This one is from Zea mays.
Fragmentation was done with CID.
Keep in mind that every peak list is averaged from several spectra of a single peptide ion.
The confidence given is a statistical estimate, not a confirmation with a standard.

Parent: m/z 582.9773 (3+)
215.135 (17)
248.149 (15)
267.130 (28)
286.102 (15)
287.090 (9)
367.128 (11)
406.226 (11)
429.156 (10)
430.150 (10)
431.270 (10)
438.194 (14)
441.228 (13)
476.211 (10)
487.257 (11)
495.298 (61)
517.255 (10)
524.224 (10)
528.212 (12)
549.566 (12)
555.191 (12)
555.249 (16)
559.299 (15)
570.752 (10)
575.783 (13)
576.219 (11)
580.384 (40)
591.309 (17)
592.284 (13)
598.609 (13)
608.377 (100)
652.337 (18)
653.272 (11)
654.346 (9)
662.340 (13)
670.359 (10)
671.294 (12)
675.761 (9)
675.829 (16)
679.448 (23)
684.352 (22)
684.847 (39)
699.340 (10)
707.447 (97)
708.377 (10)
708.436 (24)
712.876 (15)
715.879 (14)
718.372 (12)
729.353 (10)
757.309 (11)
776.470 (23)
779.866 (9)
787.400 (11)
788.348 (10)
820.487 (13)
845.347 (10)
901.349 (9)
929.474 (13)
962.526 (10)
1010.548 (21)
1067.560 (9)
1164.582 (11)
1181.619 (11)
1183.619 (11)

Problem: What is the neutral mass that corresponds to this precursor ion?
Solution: Using (m/z − 1.00728) × 3, the mass is 1745.910 Da.

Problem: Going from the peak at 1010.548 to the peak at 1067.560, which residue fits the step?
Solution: Measured gap 57.012 versus residue mass 57.021: a match to glycine (G).

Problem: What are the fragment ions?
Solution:
internal-IT: 215.135
b5++: 248.149
y2: 267.130
internal-DGN: 287.090
b5: 495.298
a6: 580.384
b12++: 591.309
b6: 608.377
b13-NH3++: 675.829
a7: 679.448
b13++: 684.352
b7: 707.447
b8-H2O: 776.470
b10: 1010.548
b11: 1067.560
b12-NH3: 1164.582
b12: 1181.619

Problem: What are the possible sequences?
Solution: RPAVALVSTDGNWITF
Certainty: 0.99
Other possibilities: none

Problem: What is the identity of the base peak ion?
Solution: m/z 608.377 is b6: the first 6 residues (RPAVAL), charge 1+.